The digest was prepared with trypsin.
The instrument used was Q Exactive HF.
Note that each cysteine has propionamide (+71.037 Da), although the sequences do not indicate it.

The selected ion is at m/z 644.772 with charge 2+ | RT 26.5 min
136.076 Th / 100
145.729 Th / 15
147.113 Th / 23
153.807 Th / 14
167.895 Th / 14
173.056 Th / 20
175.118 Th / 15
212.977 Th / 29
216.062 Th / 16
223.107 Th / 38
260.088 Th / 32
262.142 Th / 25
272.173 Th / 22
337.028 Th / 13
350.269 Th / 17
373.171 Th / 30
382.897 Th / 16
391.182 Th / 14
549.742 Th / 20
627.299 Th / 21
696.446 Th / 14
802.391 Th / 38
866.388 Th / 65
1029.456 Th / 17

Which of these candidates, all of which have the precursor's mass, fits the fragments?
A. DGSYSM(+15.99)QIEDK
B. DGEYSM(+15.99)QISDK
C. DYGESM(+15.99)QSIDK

Answer: A

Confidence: 99%
Interpreted peaks:
136.08  imm Y
147.11  y1
173.06  b2
260.09  b3
262.14  y2
373.17  y3-H2O
391.18  y3
549.74  y9-H2O 2+
802.39  y7-CH4SO
866.39  y7
1029.46  y8